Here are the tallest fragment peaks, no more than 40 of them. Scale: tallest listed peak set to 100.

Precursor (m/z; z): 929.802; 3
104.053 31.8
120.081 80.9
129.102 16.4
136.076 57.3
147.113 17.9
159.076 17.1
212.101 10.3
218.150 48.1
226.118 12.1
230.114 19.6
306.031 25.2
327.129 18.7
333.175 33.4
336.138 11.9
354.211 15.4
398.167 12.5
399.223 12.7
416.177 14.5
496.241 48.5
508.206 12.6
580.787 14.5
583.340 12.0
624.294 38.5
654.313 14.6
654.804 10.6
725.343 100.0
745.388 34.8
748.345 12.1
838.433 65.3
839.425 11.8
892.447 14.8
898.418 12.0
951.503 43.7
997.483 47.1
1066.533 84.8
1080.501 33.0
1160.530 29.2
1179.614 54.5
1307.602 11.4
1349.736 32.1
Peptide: SAEGAPQKEVYFMGLIDILTQYDAK
ID confidence: confident
Elemental formula: C126H195N29O40S; Intensity explained: 87%; Cleavages seen: 18 of 24; From protein: Phosphatidylinositol 5-phosphate 4-kinase type-2 gamma (PIP4K2C, Q8TBX8); Location: 358-382; Taxon: Homo sapiens; Observed mass: 2786.384 Da; Order taken from the database: S1-A2, E3-A5, P6-E9
Peak identities:
104.053: Imm-M
120.081: Imm-F
129.102: y1-H2O
136.076: Imm-Y
147.113: y1
159.076: b2
212.101: int(TQ-H2O)
218.150: y2
226.118: int(PQ)
230.114: int(TQ)
327.129: b4-H2O
333.175: y3
336.138: int(FMG)
354.211: int(PQK)
398.167: b5-H2O
399.223: int(GLID)
416.177: b5
496.241: y4
580.787: b11^2
624.294: y5
654.313: b12^2
725.343: y6
745.388: int(PQKEVY)
748.345: b14^2
838.433: y7
898.418: b9
951.503: y8
997.483: b10
1066.533: y9
1179.614: y10
1307.602: b12
1349.736: y12

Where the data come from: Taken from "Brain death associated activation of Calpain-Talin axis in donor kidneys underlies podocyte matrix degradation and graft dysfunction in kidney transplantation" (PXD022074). The sample was prepared from Homo sapiens. Conditions of this sample: run type: fraction series; material: kidney cortex biopsy, pooled; fraction: gel slice 14. Protease used: trypsin. Recorded on Q Exactive HF.